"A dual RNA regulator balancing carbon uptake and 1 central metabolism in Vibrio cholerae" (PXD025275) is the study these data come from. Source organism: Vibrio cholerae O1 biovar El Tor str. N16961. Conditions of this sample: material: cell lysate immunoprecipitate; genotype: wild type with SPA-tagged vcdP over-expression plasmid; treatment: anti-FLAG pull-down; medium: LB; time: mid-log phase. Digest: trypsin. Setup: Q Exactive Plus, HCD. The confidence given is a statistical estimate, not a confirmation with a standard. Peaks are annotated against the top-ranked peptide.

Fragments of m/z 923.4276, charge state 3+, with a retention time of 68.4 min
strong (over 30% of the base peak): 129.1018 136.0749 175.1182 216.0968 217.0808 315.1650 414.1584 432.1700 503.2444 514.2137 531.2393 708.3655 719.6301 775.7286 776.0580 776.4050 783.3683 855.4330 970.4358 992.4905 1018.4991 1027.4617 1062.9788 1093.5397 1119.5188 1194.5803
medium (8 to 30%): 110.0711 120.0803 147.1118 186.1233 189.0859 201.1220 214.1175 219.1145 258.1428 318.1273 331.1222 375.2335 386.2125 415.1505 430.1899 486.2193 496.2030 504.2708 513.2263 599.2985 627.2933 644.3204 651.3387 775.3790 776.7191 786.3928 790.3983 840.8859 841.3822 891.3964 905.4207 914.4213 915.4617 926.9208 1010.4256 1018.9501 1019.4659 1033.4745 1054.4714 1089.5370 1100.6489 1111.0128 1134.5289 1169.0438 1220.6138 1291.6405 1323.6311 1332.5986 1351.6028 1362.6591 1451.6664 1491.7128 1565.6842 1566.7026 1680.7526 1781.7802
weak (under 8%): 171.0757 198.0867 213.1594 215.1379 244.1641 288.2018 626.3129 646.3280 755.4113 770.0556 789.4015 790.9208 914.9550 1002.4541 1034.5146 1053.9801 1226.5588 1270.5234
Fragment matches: y1 at 175.12; y3 at 375.23; y4 at 504.27; y5 at 651.34; y6 at 708.37; y7 at 855.43; y8 at 992.49; y9 at 1093.54; y10 at 1194.58; y11 at 1323.63; y12 at 1451.67; y13^2 at 783.37; y14 at 1680.75; y14^2 at 840.89; y15 at 1781.78; y15^2 at 891.40; y16^2 at 926.92; y17^2 at 970.44; y18^2 at 1027.46; y19^2 at 1062.98; y20^2 at 1119.52; y21^2 at 1169.04; b2 at 217.08; b3 at 318.13; b4 at 432.17; b5 at 531.24; b6 at 644.32; y18-17^2 at 1018.95; y19-18^2 at 1053.98; y19-17^2 at 1054.47; y20-17^2 at 1111.01; b4-18 at 414.16; b5-18 at 513.23; b5-17 at 514.21; b6-18 at 626.31; b6-17 at 627.29; a2 at 189.09; a5 at 503.24; int. NV-28 at 186.12; int. TN-18 at 198.09; int. TV at 201.12; int. VL at 213.16; int. NV at 214.12; int. TN at 216.10; int. TNV at 315.17; int. DTN at 331.12; int. DTNV at 430.19; imm. H at 110.07; imm. F at 120.08; y14^2+i at 841.38
Rank 1: TDTNVLANSATDNQETTHFGFETVR (confidence 0.99)
Chemical formula: C116H178N34O45 | Precursor mass error: -2.7 ppm | Bond coverage: 22 of 24 | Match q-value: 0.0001 | Source protein: Ubiquinone/menaquinone biosynthesis C-methyltransferase UbiE (ubiE, Q9KVQ6) | Taxon: Vibrio cholerae